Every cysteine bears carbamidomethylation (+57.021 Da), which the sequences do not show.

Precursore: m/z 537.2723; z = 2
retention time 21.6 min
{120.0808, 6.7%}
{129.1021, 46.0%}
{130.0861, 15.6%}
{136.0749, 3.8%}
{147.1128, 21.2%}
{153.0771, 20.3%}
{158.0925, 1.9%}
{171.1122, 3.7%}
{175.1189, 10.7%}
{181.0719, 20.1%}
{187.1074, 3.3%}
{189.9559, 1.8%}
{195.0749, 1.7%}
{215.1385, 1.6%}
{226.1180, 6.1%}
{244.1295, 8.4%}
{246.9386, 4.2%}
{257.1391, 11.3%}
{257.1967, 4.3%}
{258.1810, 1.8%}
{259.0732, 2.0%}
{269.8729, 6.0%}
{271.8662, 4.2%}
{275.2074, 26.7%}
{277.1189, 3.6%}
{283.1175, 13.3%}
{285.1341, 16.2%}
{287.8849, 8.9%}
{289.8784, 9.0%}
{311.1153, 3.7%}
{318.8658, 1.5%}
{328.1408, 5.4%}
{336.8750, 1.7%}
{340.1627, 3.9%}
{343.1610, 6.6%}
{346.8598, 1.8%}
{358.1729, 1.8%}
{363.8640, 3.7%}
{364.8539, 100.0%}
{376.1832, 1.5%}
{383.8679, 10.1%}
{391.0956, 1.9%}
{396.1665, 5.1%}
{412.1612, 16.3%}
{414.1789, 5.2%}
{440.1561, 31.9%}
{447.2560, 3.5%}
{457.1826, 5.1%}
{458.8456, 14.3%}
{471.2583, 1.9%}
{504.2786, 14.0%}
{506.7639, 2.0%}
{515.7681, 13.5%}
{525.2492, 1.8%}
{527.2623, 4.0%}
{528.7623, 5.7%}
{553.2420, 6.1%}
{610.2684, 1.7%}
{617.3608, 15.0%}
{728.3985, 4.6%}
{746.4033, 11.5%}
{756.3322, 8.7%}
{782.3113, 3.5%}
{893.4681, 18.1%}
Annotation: 147.1128 y1 +K, 275.2074 y2 +K, 447.2560 y4 +GD, 504.2786 y5 +G, 617.3608 y6 +I, 746.4033 y7 +E, 893.4681 y8 +F, 181.0719 b1 +(+43.01)-H, 328.1408 b2 +F, 457.1826 b3 +E, 129.1021 y1-H2O, 130.0861 y1-NH3, 257.1967 y2-H2O, 258.1810 y2-NH3, 244.1295 y5-NH3^2, 728.3985 y7-H2O, 153.0771 a1, 528.7623 p-NH3^2, 343.1610 int. IGGD, 358.1729 int. GGDK, 120.0808 Imm-F
Candidates, best first:
1. (+43.01)-HFEIGGDKK	0.90
Mods: carbamylation on the N-terminus
Intensity explained: 42%
Observed mass: 1072.530 Da

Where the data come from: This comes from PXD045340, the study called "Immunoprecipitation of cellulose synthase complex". Sample from Arabidopsis thaliana. Sample details: material: seedlings; genotype: expressing LTi6b-GFP; treatment: control bait LTi6b-GFP; time: 10 days old; extract: GFP-Trap immunoprecipitation, on-bead trypsin digest. The protease used was trypsin. Setup: Q Exactive, HCD.